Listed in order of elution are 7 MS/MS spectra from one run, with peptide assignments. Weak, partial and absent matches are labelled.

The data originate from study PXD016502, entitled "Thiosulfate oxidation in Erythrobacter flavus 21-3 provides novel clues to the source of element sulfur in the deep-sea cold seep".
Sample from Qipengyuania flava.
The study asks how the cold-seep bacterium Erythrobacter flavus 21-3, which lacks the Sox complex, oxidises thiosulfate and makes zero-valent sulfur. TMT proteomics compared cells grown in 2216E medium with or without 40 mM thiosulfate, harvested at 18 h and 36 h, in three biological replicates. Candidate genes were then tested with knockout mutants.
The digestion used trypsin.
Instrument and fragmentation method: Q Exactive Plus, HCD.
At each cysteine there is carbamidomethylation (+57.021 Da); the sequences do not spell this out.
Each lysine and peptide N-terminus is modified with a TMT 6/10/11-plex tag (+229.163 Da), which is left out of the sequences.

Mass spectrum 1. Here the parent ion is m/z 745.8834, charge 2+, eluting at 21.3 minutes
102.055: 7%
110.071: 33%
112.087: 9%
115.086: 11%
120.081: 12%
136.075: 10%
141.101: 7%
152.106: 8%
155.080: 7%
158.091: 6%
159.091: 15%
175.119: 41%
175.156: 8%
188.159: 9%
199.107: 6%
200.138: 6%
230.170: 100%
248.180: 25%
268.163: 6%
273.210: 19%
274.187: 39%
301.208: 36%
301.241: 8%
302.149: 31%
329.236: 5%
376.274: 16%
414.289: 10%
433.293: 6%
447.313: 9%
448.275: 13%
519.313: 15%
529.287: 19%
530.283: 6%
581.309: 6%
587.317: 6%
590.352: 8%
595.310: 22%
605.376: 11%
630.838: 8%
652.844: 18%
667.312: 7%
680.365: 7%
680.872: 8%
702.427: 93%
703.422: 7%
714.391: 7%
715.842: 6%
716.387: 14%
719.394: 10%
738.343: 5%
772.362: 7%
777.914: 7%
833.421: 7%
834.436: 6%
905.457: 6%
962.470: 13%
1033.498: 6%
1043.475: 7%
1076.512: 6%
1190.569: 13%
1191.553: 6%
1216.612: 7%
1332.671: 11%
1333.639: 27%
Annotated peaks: 102.055 -> immonium E; 112.087 -> immonium R-NH3; 120.081 -> immonium F; 159.091 -> immonium W; 230.170 -> cleaved tag; 273.210 -> a1; 301.208 -> b1; 302.149 -> y2; 448.275 -> b2; 519.313 -> b3; 529.287 -> y4; 590.352 -> b4; 595.310 -> b9(2+); 719.394 -> b5; 772.362 -> y6; 833.421 -> b6; 962.470 -> b7; 1033.498 -> b8; 1043.475 -> y9; 1190.569 -> y10
Possible peptides:
* AFAAENEARPW 99%

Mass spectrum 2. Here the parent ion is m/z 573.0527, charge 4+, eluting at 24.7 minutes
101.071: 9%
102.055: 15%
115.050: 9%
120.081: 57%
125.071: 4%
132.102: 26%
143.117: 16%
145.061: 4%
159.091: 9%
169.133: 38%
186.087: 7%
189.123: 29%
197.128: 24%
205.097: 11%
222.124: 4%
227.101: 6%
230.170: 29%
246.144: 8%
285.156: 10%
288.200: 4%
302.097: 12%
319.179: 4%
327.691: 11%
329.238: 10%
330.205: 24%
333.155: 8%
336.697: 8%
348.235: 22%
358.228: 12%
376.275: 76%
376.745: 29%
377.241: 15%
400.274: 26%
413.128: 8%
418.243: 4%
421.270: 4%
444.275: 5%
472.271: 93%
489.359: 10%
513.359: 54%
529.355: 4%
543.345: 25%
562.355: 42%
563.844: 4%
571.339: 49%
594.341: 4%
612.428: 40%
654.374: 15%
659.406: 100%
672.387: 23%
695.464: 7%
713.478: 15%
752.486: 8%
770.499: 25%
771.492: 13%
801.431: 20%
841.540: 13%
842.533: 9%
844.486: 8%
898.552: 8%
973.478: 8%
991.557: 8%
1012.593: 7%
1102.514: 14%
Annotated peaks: 101.071 -> immonium Q; 102.055 -> immonium E; 120.081 -> immonium F; 159.091 -> immonium W; 169.133 -> int. PV-CO; 186.087 -> int. AN; 197.128 -> int. PV; 205.097 -> int. FG; 227.101 -> int. EP; 230.170 -> cleaved tag; 285.156 -> int. ANV; 302.097 -> int. EN[+0.9840]G; 330.205 -> y3(2+); 333.155 -> int. FGQ; 358.228 -> b2; 376.275 -> y1; 444.275 -> a3; 472.271 -> b3; 543.345 -> a4; 562.355 -> y2; 571.339 -> b4; 594.341 -> y8(2+); 654.374 -> b5-H2O; 659.406 -> y3; 672.387 -> b5; 801.431 -> b6; 844.486 -> y5; 973.478 -> b8; 991.557 -> y6; 1102.514 -> b9
Possible peptides:
* GANVTEN[+0.9840]GEPVFGQPWK 95%

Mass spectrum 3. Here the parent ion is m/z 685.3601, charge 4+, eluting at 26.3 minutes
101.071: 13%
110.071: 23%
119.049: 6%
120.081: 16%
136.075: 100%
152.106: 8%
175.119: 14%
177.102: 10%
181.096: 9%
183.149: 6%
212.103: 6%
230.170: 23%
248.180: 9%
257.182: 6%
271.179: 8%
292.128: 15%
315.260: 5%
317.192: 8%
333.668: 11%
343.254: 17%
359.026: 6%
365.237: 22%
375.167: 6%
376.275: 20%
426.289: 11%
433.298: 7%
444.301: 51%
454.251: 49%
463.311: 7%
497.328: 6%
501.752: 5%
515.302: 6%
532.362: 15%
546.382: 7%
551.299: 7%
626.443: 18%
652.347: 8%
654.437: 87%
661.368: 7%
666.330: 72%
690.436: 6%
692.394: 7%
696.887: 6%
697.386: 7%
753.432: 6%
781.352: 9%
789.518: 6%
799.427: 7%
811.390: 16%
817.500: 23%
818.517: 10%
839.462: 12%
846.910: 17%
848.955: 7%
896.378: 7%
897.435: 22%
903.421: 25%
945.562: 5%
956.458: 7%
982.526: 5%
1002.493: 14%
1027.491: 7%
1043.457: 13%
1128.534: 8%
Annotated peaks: 101.071 -> immonium Q; 110.071 -> immonium H; 120.081 -> immonium F; 136.075 -> immonium Y; 175.119 -> y1; 230.170 -> cleaved tag; 317.192 -> y3; 333.668 -> y6(2+); 454.251 -> y4; 666.330 -> y6; 781.352 -> y7; 896.378 -> y8; 1043.457 -> y9
Possible peptides:
* ARITPIYQTASYVFDDPDHAAR isolated at M+2 70%

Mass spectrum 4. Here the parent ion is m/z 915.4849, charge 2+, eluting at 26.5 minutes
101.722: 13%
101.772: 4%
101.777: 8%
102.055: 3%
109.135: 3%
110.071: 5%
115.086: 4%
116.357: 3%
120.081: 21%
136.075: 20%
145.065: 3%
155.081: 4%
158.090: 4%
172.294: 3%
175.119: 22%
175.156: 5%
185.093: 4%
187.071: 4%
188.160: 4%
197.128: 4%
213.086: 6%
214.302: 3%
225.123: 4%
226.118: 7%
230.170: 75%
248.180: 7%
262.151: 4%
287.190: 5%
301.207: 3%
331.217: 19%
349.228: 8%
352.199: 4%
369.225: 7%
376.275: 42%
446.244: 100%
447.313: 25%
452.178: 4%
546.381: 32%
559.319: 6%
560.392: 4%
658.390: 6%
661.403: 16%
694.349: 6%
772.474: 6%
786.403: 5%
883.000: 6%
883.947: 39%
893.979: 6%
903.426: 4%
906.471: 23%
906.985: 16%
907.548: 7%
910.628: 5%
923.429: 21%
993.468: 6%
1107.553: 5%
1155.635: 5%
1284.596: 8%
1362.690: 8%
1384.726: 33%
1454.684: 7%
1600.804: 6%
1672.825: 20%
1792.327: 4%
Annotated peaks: 120.081 -> immonium F; 230.170 -> cleaved tag; 331.217 -> b1; 376.275 -> y1; 446.244 -> b2; 447.313 -> y2; 546.381 -> y3; 661.403 -> y4; 906.471 -> prec-H2O(2+); 907.548 -> y6; 923.429 -> b6; 1284.596 -> b9; 1384.726 -> y10; 1454.684 -> b11
Possible peptides:
* TN[+0.9840]TFNDFVDVAK 99%

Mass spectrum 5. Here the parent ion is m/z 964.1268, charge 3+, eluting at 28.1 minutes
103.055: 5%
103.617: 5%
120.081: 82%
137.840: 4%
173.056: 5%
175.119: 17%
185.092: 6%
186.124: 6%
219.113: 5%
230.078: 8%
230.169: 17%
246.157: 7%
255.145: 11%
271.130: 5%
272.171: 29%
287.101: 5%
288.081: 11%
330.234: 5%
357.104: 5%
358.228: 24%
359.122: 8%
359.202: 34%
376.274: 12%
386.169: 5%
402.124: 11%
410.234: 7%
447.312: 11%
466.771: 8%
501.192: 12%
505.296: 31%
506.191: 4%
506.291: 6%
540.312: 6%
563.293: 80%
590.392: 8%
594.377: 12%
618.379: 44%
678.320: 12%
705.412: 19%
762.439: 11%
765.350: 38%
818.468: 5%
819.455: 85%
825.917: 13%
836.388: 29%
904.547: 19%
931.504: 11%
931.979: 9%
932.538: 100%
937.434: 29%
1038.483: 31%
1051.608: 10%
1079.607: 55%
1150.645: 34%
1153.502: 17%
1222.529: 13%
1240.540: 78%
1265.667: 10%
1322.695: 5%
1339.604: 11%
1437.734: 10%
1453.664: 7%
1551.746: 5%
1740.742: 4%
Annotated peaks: 120.081 -> immonium F; 173.056 -> int. N[+0.9840]G; 175.119 -> y1; 185.092 -> int. SP; 219.113 -> int. FA; 230.078 -> int. DN; 230.169 -> cleaved tag; 255.145 -> y2-NH3; 272.171 -> y2; 288.081 -> int. N[+0.9840]GD; 330.234 -> a1; 358.228 -> b1; 359.122 -> int. AN[+0.9840]GD; 359.202 -> y3; 386.169 -> int. GDNV; 402.124 -> int. N[+0.9840]GDN; 505.296 -> b2; 563.293 -> y5; 618.379 -> b3; 678.320 -> y6; 705.412 -> b4; 762.439 -> b5; 765.350 -> y7; 819.455 -> b6; 836.388 -> y8; 904.547 -> a7; 932.538 -> b7; 937.434 -> y9; 1038.483 -> y10; 1051.608 -> a8; 1079.607 -> b8; 1150.645 -> b9; 1153.502 -> y11; 1222.529 -> y12-H2O; 1240.540 -> y12; 1265.667 -> b10; 1322.695 -> b11; 1339.604 -> y13; 1453.664 -> y14; 1740.742 -> y17
Possible peptides:
* QFISGGLFAN[+0.9840]GDNVSDTTASDGFSPR 99%

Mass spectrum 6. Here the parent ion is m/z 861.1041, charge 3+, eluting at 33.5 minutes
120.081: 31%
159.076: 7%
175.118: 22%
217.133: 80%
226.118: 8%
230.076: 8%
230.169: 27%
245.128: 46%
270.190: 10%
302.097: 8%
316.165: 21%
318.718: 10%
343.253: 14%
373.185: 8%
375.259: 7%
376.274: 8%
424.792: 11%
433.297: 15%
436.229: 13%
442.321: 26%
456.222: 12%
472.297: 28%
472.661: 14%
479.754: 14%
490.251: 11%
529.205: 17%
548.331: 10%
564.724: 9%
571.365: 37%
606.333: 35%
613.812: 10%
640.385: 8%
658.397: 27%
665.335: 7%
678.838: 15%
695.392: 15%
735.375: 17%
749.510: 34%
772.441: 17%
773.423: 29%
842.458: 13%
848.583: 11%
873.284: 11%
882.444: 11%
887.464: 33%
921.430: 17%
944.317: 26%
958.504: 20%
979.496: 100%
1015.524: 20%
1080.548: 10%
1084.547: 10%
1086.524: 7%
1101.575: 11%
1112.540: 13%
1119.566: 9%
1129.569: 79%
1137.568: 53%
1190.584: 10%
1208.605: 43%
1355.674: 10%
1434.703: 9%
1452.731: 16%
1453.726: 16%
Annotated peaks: 120.081 -> immonium F; 159.076 -> int. GT; 175.118 -> y1; 217.133 -> int. PF-CO; 230.076 -> int. N[+0.9840]N; 230.169 -> cleaved tag; 245.128 -> int. PF; 316.165 -> int. PFA; 343.253 -> b1; 373.185 -> int. PFAG; 436.229 -> y3; 472.297 -> b2; 490.251 -> y8(2+); 571.365 -> b3; 606.333 -> y5; 640.385 -> b4-H2O; 658.397 -> b4; 735.375 -> y6; 773.423 -> b5; 882.444 -> y7; 887.464 -> b6; 958.504 -> b7; 979.496 -> y8; 1015.524 -> b8; 1080.548 -> y9; 1101.575 -> a9; 1112.540 -> b9-NH3; 1119.566 -> y10-H2O; 1129.569 -> b9; 1137.568 -> y10; 1190.584 -> y11-H2O; 1208.605 -> y11; 1355.674 -> y12; 1434.703 -> y13-H2O; 1452.731 -> y13; 1453.726 -> y13 isotope
Possible peptides:
* IEVSN[+0.9840]NAGNPFAGTPFEGLFNR 55%
* IEVSNN[+0.9840]AGNPFAGTPFEGLFNR 45%
Too few site-determining ions to place the modification firmly.

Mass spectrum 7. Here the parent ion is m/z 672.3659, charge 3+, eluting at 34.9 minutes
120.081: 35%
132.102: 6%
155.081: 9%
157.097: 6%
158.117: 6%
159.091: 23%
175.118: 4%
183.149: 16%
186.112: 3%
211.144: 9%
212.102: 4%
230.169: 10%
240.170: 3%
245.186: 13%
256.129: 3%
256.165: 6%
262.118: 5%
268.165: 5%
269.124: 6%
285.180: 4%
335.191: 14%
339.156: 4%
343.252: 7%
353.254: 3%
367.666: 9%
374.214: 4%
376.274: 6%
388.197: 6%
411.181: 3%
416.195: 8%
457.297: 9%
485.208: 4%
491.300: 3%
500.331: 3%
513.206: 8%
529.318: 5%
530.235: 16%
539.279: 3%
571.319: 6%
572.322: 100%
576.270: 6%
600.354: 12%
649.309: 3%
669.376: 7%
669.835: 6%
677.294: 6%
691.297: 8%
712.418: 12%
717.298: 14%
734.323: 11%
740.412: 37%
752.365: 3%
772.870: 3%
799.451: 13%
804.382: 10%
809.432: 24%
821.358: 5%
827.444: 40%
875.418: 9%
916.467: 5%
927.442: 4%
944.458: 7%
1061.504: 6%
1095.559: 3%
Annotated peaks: 120.081 -> immonium F; 132.102 -> y1; 155.081 -> int. PG; 183.149 -> int. PL-CO; 211.144 -> int. PL; 212.102 -> int. PGG; 230.169 -> cleaved tag; 245.186 -> y2; 256.129 -> int. PAS; 262.118 -> int. FN; 268.165 -> int. GPL; 269.124 -> int. PGGG; 343.252 -> b1; 416.195 -> int. NFGP; 457.297 -> b2; 530.235 -> int. PGGGFN; 572.322 -> b3; 669.376 -> b4; 712.418 -> a5; 740.412 -> b5; 799.451 -> a6; 809.432 -> b6-H2O; 827.444 -> b6; 1095.559 -> b10
Possible peptides:
* LNDPASPGGGFNFGPLLL 99%